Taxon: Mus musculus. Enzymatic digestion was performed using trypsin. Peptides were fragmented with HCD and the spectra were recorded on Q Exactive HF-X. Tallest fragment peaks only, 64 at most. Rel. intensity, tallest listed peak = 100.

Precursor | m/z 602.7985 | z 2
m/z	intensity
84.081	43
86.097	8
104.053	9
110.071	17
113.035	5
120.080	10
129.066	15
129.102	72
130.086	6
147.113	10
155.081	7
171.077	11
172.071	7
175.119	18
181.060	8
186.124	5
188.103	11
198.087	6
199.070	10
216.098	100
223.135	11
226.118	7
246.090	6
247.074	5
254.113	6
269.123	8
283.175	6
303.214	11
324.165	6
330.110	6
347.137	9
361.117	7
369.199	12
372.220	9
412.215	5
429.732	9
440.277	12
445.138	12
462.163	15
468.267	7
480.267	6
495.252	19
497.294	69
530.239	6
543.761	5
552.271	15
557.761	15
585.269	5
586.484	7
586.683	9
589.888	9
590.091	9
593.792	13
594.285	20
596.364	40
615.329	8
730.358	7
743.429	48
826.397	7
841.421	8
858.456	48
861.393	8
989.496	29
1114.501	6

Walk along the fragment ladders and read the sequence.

The precursor appears at m/z 602.7985 with charge 2+; its neutral mass is 1203.582 Da.

Series: y; read from: C-terminus; start: water plus a proton (19.018):
y1 147.113: +128.095 = K
y2 303.214: +156.101 = R
y3 440.277: +137.063 = H
y4 497.294: +57.017 = G
y5 596.364: +99.070 = V
y6 743.429: +147.065 = F
y7 858.456: +115.027 = D
y8 989.496: +131.040 = M
The gap from the last y ion to the whole peptide (MH+) is 215.09, which corresponds to a gap consistent with N + T, or Q + S

b ladder (N-terminus first), start = proton (1.007):
b2 216.098: +215.091 = a gap consistent with N + T, or Q + S
b3 347.137: +131.039 = M
b4 462.163: +115.026 = D

Result: <gap 215.091>MDFVGHRK, incomplete where a mass is shown.

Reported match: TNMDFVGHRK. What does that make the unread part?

- TN: calculated 215.091, observed 215.091
Calculated mass 1203.582 Da; observed 1203.582 Da.

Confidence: 99%
Fragment assignments:
m/z 84.081: imm K-NH3
m/z 104.053: imm M
m/z 110.071: imm H
m/z 120.080: imm F
m/z 129.102: y(1)-H2O+
m/z 130.086: y(1)-NH3+
m/z 147.113: y(1)+
m/z 188.103: a(2)+
m/z 198.087: b(2)-H2O+
m/z 199.070: b(2)-NH3+
m/z 216.098: b(2)+
m/z 246.090: internal-NM
m/z 247.074: internal-MD
m/z 303.214: y(2)+
m/z 330.110: b(3)-NH3+
m/z 347.137: b(3)+
m/z 361.117: internal-NMD
m/z 372.220: y(6)++
m/z 429.732: y(7)++
m/z 440.277: y(3)+
m/z 445.138: b(4)-NH3+
m/z 462.163: b(4)+
m/z 480.267: y(4)-NH3+
m/z 495.252: y(8)++
m/z 497.294: y(4)+
m/z 543.761: y(9)-NH3++
m/z 552.271: y(9)++
m/z 593.792: p-H2O++
m/z 594.285: p-NH3++
m/z 596.364: y(5)+
m/z 743.429: y(6)+
m/z 841.421: y(7)-NH3+
m/z 858.456: y(7)+
m/z 989.496: y(8)+